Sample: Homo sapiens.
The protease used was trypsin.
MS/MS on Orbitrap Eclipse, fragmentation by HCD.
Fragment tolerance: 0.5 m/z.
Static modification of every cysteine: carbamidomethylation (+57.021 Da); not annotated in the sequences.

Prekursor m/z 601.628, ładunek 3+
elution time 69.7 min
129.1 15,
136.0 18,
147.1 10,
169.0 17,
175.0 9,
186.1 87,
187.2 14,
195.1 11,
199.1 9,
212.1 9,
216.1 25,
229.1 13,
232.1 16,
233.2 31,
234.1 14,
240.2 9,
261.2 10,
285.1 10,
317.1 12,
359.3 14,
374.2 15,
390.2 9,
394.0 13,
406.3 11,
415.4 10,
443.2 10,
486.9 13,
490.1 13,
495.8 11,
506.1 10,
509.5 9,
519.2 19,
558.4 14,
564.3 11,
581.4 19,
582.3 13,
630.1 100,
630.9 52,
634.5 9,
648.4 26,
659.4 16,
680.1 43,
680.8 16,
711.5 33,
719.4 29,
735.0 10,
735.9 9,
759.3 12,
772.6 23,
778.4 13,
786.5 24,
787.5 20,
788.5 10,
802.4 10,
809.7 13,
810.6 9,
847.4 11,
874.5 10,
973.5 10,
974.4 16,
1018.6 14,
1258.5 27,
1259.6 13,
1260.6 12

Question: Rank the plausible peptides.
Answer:
#1 GQVPYPGMSNHEAFLR (confidence 0.99)

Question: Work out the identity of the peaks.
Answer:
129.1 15 [unassigned],
136.0 18 [Imm-Y],
147.1 10 [unassigned],
169.0 17 [b2-NH3],
175.0 9 [y1],
186.1 87 [b2],
187.2 14 [unassigned],
195.1 11 [unassigned],
199.1 9 [unassigned],
212.1 9 [unassigned],
216.1 25 [unassigned],
229.1 13 [unassigned],
232.1 16 [unassigned],
233.2 31 [unassigned],
234.1 14 [unassigned],
240.2 9 [unassigned],
261.2 10 [unassigned],
285.1 10 [b3],
317.1 12 [unassigned],
359.3 14 [unassigned],
374.2 15 [unassigned],
390.2 9 [unassigned],
394.0 13 [unassigned],
406.3 11 [unassigned],
415.4 10 [unassigned],
443.2 10 [unassigned],
486.9 13 [unassigned],
490.1 13 [unassigned],
495.8 11 [unassigned],
506.1 10 [y4],
509.5 9 [unassigned],
519.2 19 [unassigned],
558.4 14 [unassigned],
564.3 11 [unassigned],
581.4 19 [y10 2+],
582.3 13 [unassigned],
630.1 100 [y11 2+],
630.9 52 [unassigned],
634.5 9 [unassigned],
648.4 26 [unassigned],
659.4 16 [unassigned],
680.1 43 [unassigned],
680.8 16 [unassigned],
711.5 33 [y12 2+],
719.4 29 [unassigned],
735.0 10 [unassigned],
735.9 9 [unassigned],
759.3 12 [unassigned],
772.6 23 [unassigned],
778.4 13 [unassigned],
786.5 24 [unassigned],
787.5 20 [unassigned],
788.5 10 [unassigned],
802.4 10 [unassigned],
809.7 13 [y14 2+],
810.6 9 [unassigned],
847.4 11 [unassigned],
874.5 10 [unassigned],
973.5 10 [y8],
974.4 16 [unassigned],
1018.6 14 [unassigned],
1258.5 27 [y11],
1259.6 13 [y11 13C],
1260.6 12 [unassigned]